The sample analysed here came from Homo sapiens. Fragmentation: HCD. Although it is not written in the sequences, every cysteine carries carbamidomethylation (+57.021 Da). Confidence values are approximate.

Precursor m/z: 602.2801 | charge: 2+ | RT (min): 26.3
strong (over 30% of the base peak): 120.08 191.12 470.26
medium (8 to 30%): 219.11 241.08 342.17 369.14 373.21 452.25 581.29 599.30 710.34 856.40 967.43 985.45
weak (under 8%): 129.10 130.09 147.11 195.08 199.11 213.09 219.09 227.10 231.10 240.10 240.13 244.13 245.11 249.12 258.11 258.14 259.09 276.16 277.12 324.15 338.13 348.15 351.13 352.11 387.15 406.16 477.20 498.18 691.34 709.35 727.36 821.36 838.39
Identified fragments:
* 147.11 = y1
* 276.16 = y2
* 373.21 = y3
* 470.26 = y4
* 599.30 = y5
* 727.36 = y6
* 856.40 = y7
* 985.45 = y8
* 219.11 = b2
* 348.15 = b3
* 477.20 = b4
* 129.10 = y1-H2O
* 130.09 = y1-NH3
* 258.14 = y2-H2O
* 452.25 = y4-H2O
* 581.29 = y5-H2O
* 709.35 = y6-H2O
* 710.34 = y6-NH3
* 838.39 = y7-H2O
* 967.43 = y8-H2O
* 191.12 = a2
* 199.11 = internal EP-CO
* 227.10 = internal EP
* 231.10 = internal EE-CO
* 240.10 = internal EQ-H2O
* 241.08 = internal EE-H2O
* 249.12 = internal FE-CO
* 258.11 = internal EQ
* 259.09 = internal EE
* 277.12 = internal FE
* 324.15 = internal EPP
* 369.14 = internal EEQ-H2O
* 387.15 = internal EEQ
* 406.16 = internal FEE
* 120.08 = immonium F
ID: AFEEQEPPEK
Confidence: 99%
Modifications: none
Chemical formula: C53H78N12O20
Theoretical neutral mass: 1202.5455 Da
Precursor mass error: +0.1 ppm
Share of listed intensity explained: 92%
Backbone bonds with an ion: 8 of 9
Order not shown by the fragments: A1-F2